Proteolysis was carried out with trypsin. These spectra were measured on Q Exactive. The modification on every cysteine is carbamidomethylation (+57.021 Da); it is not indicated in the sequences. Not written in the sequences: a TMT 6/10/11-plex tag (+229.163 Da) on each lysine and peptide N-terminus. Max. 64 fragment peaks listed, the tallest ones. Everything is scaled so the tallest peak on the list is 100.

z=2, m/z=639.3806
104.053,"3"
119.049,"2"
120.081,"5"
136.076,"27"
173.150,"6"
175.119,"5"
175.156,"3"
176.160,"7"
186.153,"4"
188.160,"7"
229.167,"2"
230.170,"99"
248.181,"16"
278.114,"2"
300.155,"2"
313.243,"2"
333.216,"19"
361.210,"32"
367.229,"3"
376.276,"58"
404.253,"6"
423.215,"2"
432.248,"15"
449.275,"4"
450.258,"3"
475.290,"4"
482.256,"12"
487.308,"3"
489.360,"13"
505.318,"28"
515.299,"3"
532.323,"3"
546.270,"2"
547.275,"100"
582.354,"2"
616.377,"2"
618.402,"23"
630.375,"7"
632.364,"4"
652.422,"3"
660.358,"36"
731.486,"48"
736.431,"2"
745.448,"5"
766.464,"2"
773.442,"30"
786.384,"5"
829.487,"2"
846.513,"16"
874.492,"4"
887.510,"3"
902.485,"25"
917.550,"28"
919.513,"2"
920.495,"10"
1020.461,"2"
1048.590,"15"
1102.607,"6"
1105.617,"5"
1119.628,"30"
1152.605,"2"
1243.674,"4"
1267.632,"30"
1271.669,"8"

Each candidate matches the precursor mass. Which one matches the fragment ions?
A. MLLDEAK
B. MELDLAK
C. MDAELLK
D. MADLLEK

D, peptide MADLLEK.

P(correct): 0.99
Assignments:
m/z 104.053: M immonium
m/z 230.170: whole tag
m/z 300.155: int ADL
m/z 333.216: a1
m/z 361.210: b1
m/z 376.276: y1
m/z 404.253: a2
m/z 432.248: b2
m/z 487.308: y2-H2O
m/z 505.318: y2
m/z 547.275: b3
m/z 618.402: y3
m/z 630.375: parent-H2O²⁺
m/z 632.364: a4
m/z 660.358: b4
m/z 731.486: y4
m/z 745.448: a5
m/z 773.442: b5
m/z 829.487: y5-NH3
m/z 846.513: y5
m/z 874.492: a6
m/z 902.485: b6
m/z 917.550: y6